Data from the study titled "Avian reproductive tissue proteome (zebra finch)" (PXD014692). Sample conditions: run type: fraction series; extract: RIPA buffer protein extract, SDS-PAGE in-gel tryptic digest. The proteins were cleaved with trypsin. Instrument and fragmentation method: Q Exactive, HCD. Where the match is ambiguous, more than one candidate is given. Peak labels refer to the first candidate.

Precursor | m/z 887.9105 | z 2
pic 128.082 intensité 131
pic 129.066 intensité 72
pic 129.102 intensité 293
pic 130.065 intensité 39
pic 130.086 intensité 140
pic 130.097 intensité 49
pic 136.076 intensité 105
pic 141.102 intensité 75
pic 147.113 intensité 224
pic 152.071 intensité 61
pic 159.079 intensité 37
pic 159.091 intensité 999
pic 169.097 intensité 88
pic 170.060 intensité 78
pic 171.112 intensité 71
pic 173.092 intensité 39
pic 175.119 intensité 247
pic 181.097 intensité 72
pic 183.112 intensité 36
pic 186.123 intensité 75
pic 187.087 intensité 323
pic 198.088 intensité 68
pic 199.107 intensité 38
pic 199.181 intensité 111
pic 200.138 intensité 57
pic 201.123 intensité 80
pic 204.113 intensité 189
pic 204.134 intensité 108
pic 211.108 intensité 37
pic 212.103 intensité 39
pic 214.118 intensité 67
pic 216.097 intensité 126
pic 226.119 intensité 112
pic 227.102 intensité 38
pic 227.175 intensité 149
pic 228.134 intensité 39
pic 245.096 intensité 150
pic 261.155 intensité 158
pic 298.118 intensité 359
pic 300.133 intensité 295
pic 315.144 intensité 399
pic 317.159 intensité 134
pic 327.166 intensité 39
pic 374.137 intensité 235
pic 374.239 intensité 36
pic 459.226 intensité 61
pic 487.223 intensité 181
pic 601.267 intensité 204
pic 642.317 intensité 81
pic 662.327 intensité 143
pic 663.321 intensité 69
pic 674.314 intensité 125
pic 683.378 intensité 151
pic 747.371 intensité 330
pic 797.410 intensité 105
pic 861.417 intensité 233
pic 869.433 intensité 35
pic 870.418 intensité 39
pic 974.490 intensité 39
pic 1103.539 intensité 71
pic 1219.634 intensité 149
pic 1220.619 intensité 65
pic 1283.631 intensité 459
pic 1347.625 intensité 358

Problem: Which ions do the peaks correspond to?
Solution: 159.091 = immonium W | 1283.631 = y_11-CH4SO | 1347.625 = y_11 | 747.371 = y_6 | 300.133 = b_2 | 129.102 = y_1-H2O | 374.137 = int. PM[Oxidation]E | 861.417 = y_7 | 147.113 = y_1 | 601.267 = int. PM[Oxidation]EIN | 487.223 = int. PM[Oxidation]EI | 261.155 = y_2 | 130.086 = y_1-NH3 | 674.314 = y_11++ | 797.410 = y_7-CH4SO | 642.317 = y_11-CH4SO++ | 1103.539 = y_9 | 974.490 = y_8 | 374.239 = y_3

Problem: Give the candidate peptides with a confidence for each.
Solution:
* [Acetyl]-AWQPM[Oxidation]EINPEM[Oxidation]LNK (99%)

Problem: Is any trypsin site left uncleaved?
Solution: There are none.

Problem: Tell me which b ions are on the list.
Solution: b2.